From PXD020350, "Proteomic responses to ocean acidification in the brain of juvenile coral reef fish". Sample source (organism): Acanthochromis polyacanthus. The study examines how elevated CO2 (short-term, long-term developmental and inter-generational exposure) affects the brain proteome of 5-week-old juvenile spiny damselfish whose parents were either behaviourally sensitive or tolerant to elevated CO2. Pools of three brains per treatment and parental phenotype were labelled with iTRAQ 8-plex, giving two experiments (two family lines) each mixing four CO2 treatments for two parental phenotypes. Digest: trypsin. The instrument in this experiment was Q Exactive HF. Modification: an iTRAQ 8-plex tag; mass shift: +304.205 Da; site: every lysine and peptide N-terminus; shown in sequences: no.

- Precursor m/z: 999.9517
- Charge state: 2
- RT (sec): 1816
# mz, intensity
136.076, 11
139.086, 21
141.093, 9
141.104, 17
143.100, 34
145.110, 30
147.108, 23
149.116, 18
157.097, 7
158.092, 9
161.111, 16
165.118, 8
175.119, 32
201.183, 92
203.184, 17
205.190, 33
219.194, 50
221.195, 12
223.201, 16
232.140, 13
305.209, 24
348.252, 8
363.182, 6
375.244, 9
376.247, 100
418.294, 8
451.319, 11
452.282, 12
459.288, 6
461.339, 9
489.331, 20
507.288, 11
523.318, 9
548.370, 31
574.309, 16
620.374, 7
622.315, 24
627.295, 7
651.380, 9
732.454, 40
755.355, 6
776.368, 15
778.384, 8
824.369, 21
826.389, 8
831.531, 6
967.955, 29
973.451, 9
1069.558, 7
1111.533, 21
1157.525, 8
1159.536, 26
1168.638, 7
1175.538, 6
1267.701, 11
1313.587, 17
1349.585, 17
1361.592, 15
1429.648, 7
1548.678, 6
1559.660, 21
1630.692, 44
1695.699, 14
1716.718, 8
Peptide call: AM[Oxidation]DSDWFAQTYMGR
Probability: 50%
Lower-ranked matches: AMDSDW[Oxidation]FAQTYMGR, probability 45%
Matched peaks for the leading candidate:
- 136.076: immonium Y
- 158.092: y1-NH3
- 175.119: y1
- 232.140: y2
- 348.252: a1
- 363.182: y3
- 376.247: b1
- 459.288: b2-CH4SO
- 627.295: y5
- 755.355: y6
- 776.368: b5-CH4SO
- 826.389: y7
- 967.955: precursor-CH4SO^2+
- 973.451: y8
- 1159.536: y9
- 1361.592: y11
- 1559.660: y13-CH4SO